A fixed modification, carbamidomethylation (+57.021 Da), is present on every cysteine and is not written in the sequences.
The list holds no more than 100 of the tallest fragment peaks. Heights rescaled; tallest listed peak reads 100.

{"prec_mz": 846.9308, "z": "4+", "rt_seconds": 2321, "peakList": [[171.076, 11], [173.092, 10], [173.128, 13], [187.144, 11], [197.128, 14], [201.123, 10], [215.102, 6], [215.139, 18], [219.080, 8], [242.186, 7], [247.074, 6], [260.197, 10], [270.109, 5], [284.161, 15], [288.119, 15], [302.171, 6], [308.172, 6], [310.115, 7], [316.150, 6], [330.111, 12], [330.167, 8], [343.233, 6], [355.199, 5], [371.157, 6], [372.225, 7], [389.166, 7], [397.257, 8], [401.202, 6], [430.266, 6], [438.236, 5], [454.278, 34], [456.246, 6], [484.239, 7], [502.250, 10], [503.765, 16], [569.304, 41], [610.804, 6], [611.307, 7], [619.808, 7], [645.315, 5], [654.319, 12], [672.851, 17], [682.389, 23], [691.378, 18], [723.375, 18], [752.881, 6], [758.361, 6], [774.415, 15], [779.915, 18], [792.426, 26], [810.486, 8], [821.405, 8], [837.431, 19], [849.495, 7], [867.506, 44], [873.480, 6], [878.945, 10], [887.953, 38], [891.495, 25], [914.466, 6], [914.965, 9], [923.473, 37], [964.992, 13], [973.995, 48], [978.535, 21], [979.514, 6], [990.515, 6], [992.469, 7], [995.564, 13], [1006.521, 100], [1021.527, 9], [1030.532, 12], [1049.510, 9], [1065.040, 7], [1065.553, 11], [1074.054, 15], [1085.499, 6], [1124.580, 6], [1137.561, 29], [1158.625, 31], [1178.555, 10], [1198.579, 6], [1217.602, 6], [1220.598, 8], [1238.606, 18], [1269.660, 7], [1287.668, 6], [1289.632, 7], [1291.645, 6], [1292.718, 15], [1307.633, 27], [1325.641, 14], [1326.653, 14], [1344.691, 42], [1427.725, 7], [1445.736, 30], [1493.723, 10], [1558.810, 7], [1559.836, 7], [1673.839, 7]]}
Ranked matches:
* KLTGGSFTVDMTSLTATDLTGEYQGKLN[Deamidated]GHLK | 99%
PTMs: deamidation on N28
Theoretical neutral mass: 3383.6919 Da
Share of listed intensity explained: 84%
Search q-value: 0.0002
Protein match: Lipid/polyisoprenoid-binding YceI-like domain-containing protein (Fjoh_4888, A5FA81)
Neutral mass: 3383.694 Da
Residues the ladder does not order: K1-L2, G4-F7, L31-K32
Marked peaks: b10 at 1006.521; y18 2+ at 973.995; y8 at 867.506; y12 at 1344.691; y5 at 569.304; y16 2+ at 887.953; y17 2+ at 923.473; y4 at 454.278; y10 at 1158.625; y13 at 1445.736; b11 at 1137.561; b13-H2O at 1307.633; b8 at 792.426; b9 at 891.495; y6 at 682.389; y9-NH3 at 978.535; y15 2+ at 837.431; int(LT) at 215.139; y13 2+ at 723.375; b7 at 691.378; b12 at 1238.606; y14 2+ at 779.915; y12 2+ at 672.851; b10 2+ at 503.765; int(ATD) at 288.119; int(TSL-H2O) at 284.161; y20 2+ at 1074.054; b8-H2O at 774.415; b13 M+1 at 1326.653; b13 at 1325.641; int(LT-H2O) at 197.128; int(TV-CO) at 173.128; y18-H2O 2+ at 964.992; y9 at 995.564; b13-H2O 2+ at 654.319; y19 2+ at 1030.532; int(LT-CO) at 187.144; int(TV) at 201.123; int(TA) at 173.092; y2 at 260.197; y16-H2O 2+ at 878.945; y17-NH3 2+ at 914.965; y19-H2O 2+ at 1021.527; int(DM-CO) at 219.080; b12-H2O at 1220.598; y7 at 810.486; int(TDL) at 330.167; y3 at 397.257; int(N[Deamidated]GH) at 310.115; b2 at 242.186; y14 at 1558.810; b12-H2O 2+ M+1 at 611.307; y11-H2O at 1269.660; int(TATD) at 389.166; b12 2+ at 619.808; y13-H2O at 1427.725; y15 at 1673.839; y20-H2O 2+ at 1065.040; y21 2+ at 1124.580; int(TSL) at 302.171; y17-H2O 2+ at 914.466; b9-H2O at 873.480; int(TVD) at 316.150; int(GHL) at 308.172; int(ATDL) at 401.202; b12-H2O 2+ at 610.804; y11 at 1287.668; b3 at 343.233; int(DM) at 247.074; int(VD) at 215.102; int(ATD-H2O) at 270.109

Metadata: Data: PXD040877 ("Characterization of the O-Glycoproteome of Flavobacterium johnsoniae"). The analysed material came from Flavobacterium johnsoniae UW101. Conditions of this sample: strain: UW101; extract: SDS-PAGE gel bands, trypsin digest. The proteins had been digested by trypsin. Data acquired on Orbitrap Fusion Lumos.